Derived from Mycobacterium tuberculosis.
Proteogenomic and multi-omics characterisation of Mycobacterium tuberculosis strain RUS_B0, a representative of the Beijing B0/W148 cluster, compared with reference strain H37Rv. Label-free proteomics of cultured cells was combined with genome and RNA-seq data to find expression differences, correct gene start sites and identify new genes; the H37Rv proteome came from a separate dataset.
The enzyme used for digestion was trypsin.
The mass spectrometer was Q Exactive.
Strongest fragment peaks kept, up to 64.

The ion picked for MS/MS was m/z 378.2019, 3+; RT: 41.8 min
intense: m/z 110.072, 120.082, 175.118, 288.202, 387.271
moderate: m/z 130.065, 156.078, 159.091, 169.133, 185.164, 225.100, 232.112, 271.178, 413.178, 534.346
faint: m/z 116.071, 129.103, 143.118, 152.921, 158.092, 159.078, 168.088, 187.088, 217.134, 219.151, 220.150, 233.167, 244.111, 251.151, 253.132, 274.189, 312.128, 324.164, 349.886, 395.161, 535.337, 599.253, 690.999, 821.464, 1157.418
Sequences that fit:
  SSHTWFVLR - 99%
Monoisotopic mass: 1131.5825 Da; Source protein: Putative thiosulfate sulfurtransferase (cysA1, P9WHF9); Protein positions: 239-247; Taxon: Mycobacterium tuberculosis; Observed mass: 1131.584 Da; Order not fixed by the main ion series: S1-H3
What each peak is: 175.118 [y1] | 288.202 [y2] | 387.271 [y3] | 534.346 [y4] | 821.464 [y6] | 312.128 [b3] | 413.178 [b4] | 599.253 [b5] | 158.092 [y1-NH3] | 271.178 [y2-NH3] | 395.161 [b4-H2O] | 225.100 [int. SH] | 110.072 [immonium H] | 120.082 [immonium F] | 159.091 [immonium W]